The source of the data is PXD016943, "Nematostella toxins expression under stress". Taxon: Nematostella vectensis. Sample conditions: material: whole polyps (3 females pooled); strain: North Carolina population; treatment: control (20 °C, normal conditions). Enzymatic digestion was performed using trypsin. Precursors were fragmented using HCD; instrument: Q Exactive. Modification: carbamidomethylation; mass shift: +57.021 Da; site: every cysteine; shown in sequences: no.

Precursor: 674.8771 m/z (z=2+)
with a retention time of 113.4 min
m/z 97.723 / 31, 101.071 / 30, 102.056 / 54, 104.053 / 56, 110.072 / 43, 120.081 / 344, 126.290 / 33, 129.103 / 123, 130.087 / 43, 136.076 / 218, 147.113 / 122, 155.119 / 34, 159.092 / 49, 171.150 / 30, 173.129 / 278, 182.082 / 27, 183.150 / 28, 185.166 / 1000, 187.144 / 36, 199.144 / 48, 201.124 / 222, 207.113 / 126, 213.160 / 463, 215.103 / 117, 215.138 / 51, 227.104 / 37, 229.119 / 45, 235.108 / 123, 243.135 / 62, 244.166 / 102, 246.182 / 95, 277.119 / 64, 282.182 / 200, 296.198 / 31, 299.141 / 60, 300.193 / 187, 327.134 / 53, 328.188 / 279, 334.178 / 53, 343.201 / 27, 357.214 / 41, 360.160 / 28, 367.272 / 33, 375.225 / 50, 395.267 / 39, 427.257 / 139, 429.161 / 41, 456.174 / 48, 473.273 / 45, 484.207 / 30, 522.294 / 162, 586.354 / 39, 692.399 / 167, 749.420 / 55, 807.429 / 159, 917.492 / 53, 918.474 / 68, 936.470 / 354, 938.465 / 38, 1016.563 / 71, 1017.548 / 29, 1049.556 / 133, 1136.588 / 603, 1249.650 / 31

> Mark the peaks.
ion	m/z
Imm-E	102.06
Imm-F	120.08
y1-H2O	129.10
y1-NH3	130.09
y1	147.11
int. LS-CO	173.13
a2	185.17
int. LS	201.12
b2	213.16
int. IE-CO	215.14
int. EV	229.12
int. IE	243.14
y2	246.18
int. FE	277.12
b3-H2O	282.18
b3	300.19
y3-H2O	357.21
y3	375.23
b4-H2O	395.27
y4	522.29
y6	692.40
y7	807.43
y8	936.47
y9	1049.56
y10	1136.59

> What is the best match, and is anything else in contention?
1. VLSIEDGIFEVK, probability 0.99

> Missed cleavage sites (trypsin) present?
No site was missed.

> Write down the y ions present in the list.
y1, y2, y3, y4, y6, y7, y8, y9 and y10.

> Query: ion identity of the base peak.
That's a2 at m/z 185.166, in other words the first 2 residues (VL), charge 1+, minus CO.

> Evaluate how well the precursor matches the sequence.
Theory gives m/z 674.8716; the error is then +8.2 ppm.